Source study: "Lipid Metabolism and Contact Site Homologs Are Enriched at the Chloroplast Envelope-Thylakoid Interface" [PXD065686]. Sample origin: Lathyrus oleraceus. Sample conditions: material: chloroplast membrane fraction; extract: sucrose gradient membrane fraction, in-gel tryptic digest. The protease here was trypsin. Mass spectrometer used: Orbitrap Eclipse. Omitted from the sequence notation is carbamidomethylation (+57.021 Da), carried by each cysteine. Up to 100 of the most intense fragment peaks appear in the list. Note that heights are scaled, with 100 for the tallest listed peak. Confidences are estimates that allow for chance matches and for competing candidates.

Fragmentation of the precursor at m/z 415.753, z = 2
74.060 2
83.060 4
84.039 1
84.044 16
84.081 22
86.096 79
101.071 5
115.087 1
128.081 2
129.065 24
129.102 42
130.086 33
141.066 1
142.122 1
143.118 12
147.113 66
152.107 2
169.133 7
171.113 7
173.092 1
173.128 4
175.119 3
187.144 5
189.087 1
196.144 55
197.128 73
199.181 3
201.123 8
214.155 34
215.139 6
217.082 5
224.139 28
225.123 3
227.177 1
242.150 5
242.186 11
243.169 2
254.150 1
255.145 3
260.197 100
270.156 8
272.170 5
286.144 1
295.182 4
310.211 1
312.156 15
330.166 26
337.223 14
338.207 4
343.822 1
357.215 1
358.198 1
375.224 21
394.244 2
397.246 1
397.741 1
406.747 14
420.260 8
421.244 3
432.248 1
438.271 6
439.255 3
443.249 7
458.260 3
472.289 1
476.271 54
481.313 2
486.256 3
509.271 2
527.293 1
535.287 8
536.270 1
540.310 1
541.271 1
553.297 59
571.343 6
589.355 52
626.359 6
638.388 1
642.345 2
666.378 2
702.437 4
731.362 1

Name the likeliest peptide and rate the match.
QILTDIK
Certainty: very high, 99%

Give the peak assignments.
* 74.060 = imm(T)
* 84.044 = imm(Q-17)
* 84.081 = imm(K-17)
* 86.096 = imm(L/I)
* 101.071 = a1
* 129.102 = y1-18
* 130.086 = y1-17
* 147.113 = y1
* 187.144 = internal LT-28
* 189.087 = internal TD-28
* 197.128 = internal LT-18
* 199.181 = internal IL-28
* 214.155 = a2
* 215.139 = internal LT
* 217.082 = internal TD
* 224.139 = b2-18
* 225.123 = b2-17
* 227.177 = internal IL
* 242.150 = b2
* 242.186 = y2-18
* 243.169 = y2-17
* 260.197 = y2
* 295.182 = y5^2+
* 312.156 = internal LTD-18
* 330.166 = internal LTD
* 337.223 = b3-18
* 338.207 = b3-17
* 357.215 = y3-18
* 358.198 = y3-17
* 375.224 = y3
* 406.747 = parent-18^2+
* 438.271 = b4-18
* 439.255 = b4-17
* 443.249 = internal ILTD
* 458.260 = y4-18
* 476.271 = y4
* 553.297 = b5-18
* 571.343 = y5-18
* 589.355 = y5
* 666.378 = b6-18
* 702.437 = y6

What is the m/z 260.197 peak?
The signal at m/z 260.197 corresponds to y2, namely the last 2 residues (IK), charge 1+.